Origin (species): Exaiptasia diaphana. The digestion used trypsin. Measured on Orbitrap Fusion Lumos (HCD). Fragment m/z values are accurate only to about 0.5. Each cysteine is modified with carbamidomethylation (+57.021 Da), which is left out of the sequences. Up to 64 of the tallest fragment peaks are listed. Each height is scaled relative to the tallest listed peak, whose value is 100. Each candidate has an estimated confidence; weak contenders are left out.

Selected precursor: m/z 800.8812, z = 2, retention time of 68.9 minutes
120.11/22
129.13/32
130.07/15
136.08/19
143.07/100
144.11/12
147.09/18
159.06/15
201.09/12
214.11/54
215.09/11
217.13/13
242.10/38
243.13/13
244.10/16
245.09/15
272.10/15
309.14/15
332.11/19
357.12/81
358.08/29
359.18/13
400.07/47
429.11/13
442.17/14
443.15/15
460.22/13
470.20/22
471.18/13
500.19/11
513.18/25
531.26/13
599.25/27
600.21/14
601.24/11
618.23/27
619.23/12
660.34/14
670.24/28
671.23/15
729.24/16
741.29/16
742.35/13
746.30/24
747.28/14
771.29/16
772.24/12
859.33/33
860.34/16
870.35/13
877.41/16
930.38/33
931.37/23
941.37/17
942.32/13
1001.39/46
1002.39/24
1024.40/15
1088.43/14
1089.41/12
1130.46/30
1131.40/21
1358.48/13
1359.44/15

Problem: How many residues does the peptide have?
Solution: 13 residues long.

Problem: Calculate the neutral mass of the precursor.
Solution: Neutral mass = 2 × (m/z − 1.00728) = 1599.748 Da.

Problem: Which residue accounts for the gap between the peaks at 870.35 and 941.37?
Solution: Gap: 71.02 | Match: alanine (A) | Residue mass: 71.04

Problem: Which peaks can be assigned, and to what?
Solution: {"y(1)": 147.09, "y(6)": 771.29, "y(7)": 870.35, "y(8)": 941.37, "y(9)": 1088.43, "b(2)": 272.10, "b(3)": 400.07, "b(4)": 513.18, "b(5)": 660.34, "y(1)-H2O": 129.13, "a(2) or y(2)-H2O": 244.10, "immonium F": 120.11, "y(8) M+1": 942.32, "y(9) M+1": 1089.41}

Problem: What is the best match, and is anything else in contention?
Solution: (-17.03)-QCQLFAVSM(+15.99)KFDK
Confidence: 99%

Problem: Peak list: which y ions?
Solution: y1, y6, y7, y8 and y9.

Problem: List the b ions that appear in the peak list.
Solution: b2, b3, b4 and b5.